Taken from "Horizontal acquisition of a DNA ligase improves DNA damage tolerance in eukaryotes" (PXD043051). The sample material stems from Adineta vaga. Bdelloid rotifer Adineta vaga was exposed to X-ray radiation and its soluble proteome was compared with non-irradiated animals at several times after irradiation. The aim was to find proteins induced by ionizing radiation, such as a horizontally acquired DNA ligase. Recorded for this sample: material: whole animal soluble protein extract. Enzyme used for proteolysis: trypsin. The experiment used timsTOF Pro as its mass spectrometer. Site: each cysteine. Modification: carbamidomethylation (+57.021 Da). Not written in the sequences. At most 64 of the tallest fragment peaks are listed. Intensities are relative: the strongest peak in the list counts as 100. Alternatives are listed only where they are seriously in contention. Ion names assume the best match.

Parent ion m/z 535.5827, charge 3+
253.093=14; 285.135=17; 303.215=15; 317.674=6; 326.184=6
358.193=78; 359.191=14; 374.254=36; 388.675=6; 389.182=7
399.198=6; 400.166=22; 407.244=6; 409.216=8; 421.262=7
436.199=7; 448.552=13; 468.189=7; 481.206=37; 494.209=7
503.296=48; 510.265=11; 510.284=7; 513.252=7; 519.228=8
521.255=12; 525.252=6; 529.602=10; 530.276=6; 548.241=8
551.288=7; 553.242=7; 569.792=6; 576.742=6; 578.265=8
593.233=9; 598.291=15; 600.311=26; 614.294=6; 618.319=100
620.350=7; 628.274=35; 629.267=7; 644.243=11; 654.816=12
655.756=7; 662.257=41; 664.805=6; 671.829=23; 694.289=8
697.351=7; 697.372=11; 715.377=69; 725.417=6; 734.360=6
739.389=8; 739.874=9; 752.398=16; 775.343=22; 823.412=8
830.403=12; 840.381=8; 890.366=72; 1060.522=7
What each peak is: 253.093 -> internal-HD; 285.135 -> internal-FH; 303.215 -> y2; 358.193 -> y6 2+; 374.254 -> y3; 399.198 -> y10 3+; 400.166 -> internal-FHD; 481.206 -> internal-HDLD; 494.209 -> b8 2+; 503.296 -> y4; 521.255 -> y9-NH3 2+; 598.291 -> y10 2+; 600.311 -> y5-H2O; 618.319 -> y5; 644.243 -> b5-H2O; 662.257 -> b5; 671.829 -> y11 2+; 697.372 -> y6-H2O; 715.377 -> y6; 775.343 -> b6; 830.403 -> y7; 890.366 -> b7
Peptide call: DFFHDLDPDEAKR
Match probability: 99%
Runners-up: -
PTMs: none
Molecular formula: C71H101N19O24
Monoisotopic mass: 1603.7267 Da
Error: -0.3 ppm
Explained intensity: 66%
Cleavages seen: 9 of 12
Observed mass: 1603.726 Da
Order taken from the database: D1-F2, H4-D5, K12-R13